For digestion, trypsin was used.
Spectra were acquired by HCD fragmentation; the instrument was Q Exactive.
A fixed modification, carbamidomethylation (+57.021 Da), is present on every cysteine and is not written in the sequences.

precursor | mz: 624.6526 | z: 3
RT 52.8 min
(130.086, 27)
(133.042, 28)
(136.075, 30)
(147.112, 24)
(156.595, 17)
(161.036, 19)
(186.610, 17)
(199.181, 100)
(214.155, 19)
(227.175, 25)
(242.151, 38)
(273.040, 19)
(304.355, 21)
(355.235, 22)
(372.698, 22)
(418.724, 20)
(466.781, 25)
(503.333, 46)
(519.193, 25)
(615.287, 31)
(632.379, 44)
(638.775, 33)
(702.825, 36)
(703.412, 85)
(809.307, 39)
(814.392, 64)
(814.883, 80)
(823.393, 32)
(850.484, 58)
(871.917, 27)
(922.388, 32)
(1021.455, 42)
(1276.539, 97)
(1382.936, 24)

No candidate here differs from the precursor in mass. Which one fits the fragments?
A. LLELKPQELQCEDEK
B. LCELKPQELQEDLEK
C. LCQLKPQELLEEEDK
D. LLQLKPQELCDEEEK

Choose D, LLQLKPQELCDEEEK. Tally of matched b and y ions: 3 for A, 1 for B, 2 for C and 9 for D.

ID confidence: firm, 99%
Identified fragments: 147.112 (y(1)), 809.307 (y(6)), 922.388 (y(7)), 1276.539 (y(10)), 638.775 (y(10)²⁺), 702.825 (y(11)²⁺), 823.393 (y(13)²⁺), 227.175 (b(2)), 355.235 (b(3)), 130.086 (y(1)-NH3), 814.392 (y(13)-H2O²⁺), 814.883 (y(13)-NH3²⁺), 466.781 (b(8)-H2O²⁺), 199.181 (a(2)), 214.155 (internal LQ-CO), 242.151 (internal LQ), 133.042 (immonium C(cam))